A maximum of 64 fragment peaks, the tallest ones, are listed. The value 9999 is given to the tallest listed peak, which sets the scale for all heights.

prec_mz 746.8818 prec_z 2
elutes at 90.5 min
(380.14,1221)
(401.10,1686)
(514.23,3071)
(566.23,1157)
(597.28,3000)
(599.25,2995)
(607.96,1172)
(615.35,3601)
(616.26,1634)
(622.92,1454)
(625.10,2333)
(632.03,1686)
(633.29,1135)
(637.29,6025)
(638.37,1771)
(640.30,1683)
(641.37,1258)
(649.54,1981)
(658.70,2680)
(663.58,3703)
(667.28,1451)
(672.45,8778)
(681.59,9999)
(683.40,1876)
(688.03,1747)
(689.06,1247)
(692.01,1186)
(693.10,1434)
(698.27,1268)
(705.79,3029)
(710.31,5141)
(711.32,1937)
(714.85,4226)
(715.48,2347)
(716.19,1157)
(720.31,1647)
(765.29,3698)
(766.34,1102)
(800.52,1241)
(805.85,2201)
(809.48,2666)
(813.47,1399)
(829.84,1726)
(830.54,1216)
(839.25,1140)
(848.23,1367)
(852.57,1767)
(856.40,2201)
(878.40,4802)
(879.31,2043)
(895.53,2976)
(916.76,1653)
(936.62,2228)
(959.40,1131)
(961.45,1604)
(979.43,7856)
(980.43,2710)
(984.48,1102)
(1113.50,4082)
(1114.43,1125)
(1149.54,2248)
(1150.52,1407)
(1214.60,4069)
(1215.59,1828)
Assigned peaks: 380.14 (y3 +TM[Oxidation]I), 637.29 (y5 +KE), 765.29 (y6 +Q), 878.40 (y7 +L), 979.43 (y8 +T), 1149.54 (y10 +GL), 632.03 (y11(2+) +I), 401.10 (b4), 514.23 (b5 +L), 615.35 (b6 +T), 856.40 (b8 +LQ), 984.48 (b9 +K), 1113.50 (b10 +E), 1214.60 (b11 +T), 961.45 (y8-18), 597.28 (b6-18), 710.31 (b7-18), 616.26 (b6+i), 638.37 (y5+i), 711.32 (b7-18+i), 766.34 (y6+i), 879.31 (y7+i), 980.43 (y8+i), 1114.43 (b10+i), 1150.52 (y10+i), 1215.59 (b11+i)
Top hit: DDIGLTLQKETM[Oxidation]I (confident, 99%)
Molecular formula: C63H109N15O24S; Intensity explained: 46%; Bonds covered: 10 of 12; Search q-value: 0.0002; Protein match: 3-isopropylmalate dehydratase (leu2, O14289); Position in protein: 708-720; Species: Schizosaccharomyces pombe; Order not fixed by the main ion series: M12-I13

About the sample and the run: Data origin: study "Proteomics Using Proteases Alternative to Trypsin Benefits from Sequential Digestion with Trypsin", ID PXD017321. The specimen is from Schizosaccharomyces pombe OY26. The sample: strain: oy26; material: whole cell lysate; extract: in-gel digest with AspN. Digest: Asp-N. Setup: LTQ Orbitrap Elite, CID. Expect fragment mass errors of up to 0.5 m/z.